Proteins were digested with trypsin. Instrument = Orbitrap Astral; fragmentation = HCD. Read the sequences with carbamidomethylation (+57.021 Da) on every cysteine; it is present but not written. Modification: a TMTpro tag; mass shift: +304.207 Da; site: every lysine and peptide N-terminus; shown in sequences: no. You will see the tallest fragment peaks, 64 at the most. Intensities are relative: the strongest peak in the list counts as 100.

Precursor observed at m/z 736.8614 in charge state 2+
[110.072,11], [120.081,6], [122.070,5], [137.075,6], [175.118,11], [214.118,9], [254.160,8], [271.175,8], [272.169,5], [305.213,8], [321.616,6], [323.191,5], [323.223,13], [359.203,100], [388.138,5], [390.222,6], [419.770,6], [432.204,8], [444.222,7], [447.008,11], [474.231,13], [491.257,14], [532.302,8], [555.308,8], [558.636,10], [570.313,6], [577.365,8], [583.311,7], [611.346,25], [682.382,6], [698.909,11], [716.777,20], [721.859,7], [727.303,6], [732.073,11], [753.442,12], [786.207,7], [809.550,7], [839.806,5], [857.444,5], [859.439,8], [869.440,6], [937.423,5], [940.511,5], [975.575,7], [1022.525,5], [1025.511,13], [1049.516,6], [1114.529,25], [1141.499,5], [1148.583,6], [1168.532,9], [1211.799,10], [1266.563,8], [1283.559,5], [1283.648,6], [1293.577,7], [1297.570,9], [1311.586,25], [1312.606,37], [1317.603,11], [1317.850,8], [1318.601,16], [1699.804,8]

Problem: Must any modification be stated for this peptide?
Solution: Nope.

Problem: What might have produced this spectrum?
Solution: DYVSTEDSPR
Assignment confidence: near certain

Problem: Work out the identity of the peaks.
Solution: 175.12: y1; 254.16: y2-H2O; 272.17: y2; 305.21: intact tag; 359.20: y3; 474.23: y4; 555.31: a2; 583.31: b2; 682.38: b3; 1114.53: b7